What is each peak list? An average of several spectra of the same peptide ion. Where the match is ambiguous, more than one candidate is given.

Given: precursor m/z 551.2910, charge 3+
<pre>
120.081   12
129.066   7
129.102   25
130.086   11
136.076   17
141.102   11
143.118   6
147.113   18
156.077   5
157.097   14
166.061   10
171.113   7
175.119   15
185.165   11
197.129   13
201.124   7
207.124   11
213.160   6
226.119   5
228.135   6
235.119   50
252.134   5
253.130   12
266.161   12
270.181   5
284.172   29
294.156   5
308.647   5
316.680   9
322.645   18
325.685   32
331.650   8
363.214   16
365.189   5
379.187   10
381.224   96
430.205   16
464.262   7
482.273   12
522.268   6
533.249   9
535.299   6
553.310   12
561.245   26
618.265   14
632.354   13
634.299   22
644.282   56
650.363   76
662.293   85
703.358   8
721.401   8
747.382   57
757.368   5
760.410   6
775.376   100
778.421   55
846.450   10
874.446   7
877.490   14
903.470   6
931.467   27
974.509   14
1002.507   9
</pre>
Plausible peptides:
- RDGTMTLVGAPATPHK, 0.99
Theoretical neutral mass: 1650.8512 Da | Explained intensity: 87% | From protein: Aldehyde reductase YahK (yahK, P75691) | Organism: Escherichia coli
Peak assignments:
129.066 → GA internal
129.102 → y1-H2O
130.086 → y1-NH3
147.113 → y1
156.077 → b3-H2O++
157.097 → VG internal
185.165 → LV-CO internal
207.124 → PH-CO internal
213.160 → LV internal
226.119 → GAP internal
228.135 → VGA internal
235.119 → PH internal
266.161 → y2-H2O
270.181 → LVG internal
284.172 → y2
316.680 → y6-H2O++
322.645 → b6-H2O++
325.685 → y6++
331.650 → b6++
363.214 → y3-H2O
379.187 → b7-H2O++
381.224 → y3
430.205 → b4
464.262 → y4-H2O
482.273 → y4
533.249 → a5
535.299 → y5-H2O
553.310 → y5
561.245 → b5
632.354 → y6-H2O
634.299 → a6
644.282 → b6-H2O
650.363 → y6
662.293 → b6
721.401 → y7
747.382 → a7
757.368 → b7-H2O
760.410 → y8-H2O
775.376 → b7
778.421 → y8
846.450 → a8
874.446 → b8
877.490 → y9
903.470 → a9
931.467 → b9
974.509 → a10
1002.507 → b10

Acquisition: This one is from Escherichia coli. Fragment ions were generated by HCD.